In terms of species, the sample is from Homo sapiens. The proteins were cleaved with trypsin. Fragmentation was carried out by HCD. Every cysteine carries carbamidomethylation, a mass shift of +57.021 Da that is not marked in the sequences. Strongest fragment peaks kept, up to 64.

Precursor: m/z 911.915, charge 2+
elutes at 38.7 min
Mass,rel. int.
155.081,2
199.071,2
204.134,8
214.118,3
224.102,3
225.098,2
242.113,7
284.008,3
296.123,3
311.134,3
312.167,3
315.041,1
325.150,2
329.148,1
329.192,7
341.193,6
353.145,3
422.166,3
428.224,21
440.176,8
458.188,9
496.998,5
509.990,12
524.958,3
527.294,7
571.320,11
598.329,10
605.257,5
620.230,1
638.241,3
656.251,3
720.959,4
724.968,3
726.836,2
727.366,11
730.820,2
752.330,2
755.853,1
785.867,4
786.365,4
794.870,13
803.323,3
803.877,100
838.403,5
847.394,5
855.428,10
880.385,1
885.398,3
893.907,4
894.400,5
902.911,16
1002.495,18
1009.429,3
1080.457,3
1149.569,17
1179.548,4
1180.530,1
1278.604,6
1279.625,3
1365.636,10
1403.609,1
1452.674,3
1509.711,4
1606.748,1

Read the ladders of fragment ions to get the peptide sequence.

Precursor neutral mass is 1821.815 Da (m/z 911.915, charge state 2+).

y series, C-terminal residue first, counted from water plus a proton (19.018):
y2 204.134: +185.116 = maybe G + K; order not shown
y3 341.193: +137.059 = H
y4 428.224: +87.031 = S
y5 527.294: +99.070 = V
y6 598.329: +71.035 = A
y7 727.366: +129.037 = E
y8 855.428: +128.062 = Q
y9 1002.495: +147.067 = F
y10 1149.569: +147.074 = F
y11 1278.604: +129.035 = E
y12 1365.636: +87.032 = S
y13 1452.674: +87.038 = S
y14 1509.711: +57.037 = G
y15 1606.748: +97.037 = P
From the last y ion to the intact peptide (MH+): 216.07 = maybe D + T, or E + S; order not shown

That gives {216.07}PGSSEFFQEAVSH{185.116}; these steps do not settle the rest.

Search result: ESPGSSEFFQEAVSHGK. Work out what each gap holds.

ES accounts for the 216.07 gap (calc. 216.075).
GK accounts for the 185.116 gap (calc. 185.116).
Calculated mass 1821.817 Da; observed 1821.815 Da.

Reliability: 0.99
Ions assigned:
155.081	internal PG
199.071	b2-18
204.134	y2
224.102	internal SPG-18
225.098	internal SH
242.113	internal SPG
296.123	b3-18
311.134	internal QEA-18
329.148	internal QEA
341.193	y3
353.145	b4-18
428.224	y4
440.176	b5-18
458.188	b5
527.294	y5
598.329	y6
605.257	internal PGSSEF
656.251	b7-18
726.836	y13^2
727.366	y7
794.870	y15-18^2
803.323	b8-18
803.877	y15^2
838.403	y8-17
847.394	y16^2
855.428	y8
902.911	precursor-18^2
1002.495	y9
1149.569	y10
1278.604	y11
1365.636	y12
1452.674	y13
1509.711	y14
1606.748	y15